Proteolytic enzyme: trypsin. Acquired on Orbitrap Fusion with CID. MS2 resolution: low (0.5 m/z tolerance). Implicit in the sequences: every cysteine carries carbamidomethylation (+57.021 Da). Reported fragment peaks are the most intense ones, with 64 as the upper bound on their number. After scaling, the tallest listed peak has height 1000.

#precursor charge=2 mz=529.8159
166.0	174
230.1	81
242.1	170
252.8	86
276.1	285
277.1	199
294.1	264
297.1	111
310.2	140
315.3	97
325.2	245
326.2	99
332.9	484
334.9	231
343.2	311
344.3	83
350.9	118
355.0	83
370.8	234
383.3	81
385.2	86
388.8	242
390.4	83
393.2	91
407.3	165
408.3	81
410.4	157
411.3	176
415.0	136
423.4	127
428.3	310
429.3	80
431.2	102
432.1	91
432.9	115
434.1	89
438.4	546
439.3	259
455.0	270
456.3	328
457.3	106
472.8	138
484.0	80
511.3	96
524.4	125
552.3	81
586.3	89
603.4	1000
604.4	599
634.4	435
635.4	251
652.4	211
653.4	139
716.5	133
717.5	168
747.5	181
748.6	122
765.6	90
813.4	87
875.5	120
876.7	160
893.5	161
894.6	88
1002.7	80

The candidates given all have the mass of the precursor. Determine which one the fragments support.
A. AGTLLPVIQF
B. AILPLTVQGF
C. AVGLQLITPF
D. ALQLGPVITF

A; AGTLLPVIQF.

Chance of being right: 99%
Annotation:
166.0 y1
230.1 b3
294.1 y2
315.3 a4
325.2 b4-H2O
343.2 b4
407.3 y3
438.4 b5-H2O
456.3 b5
457.3 b5 M+1
586.3 y5-NH3
603.4 y5
634.4 b7-H2O
652.4 b7
716.5 y6
747.5 b8-H2O
765.6 b8
875.5 b9-H2O
893.5 b9
894.6 b9 M+1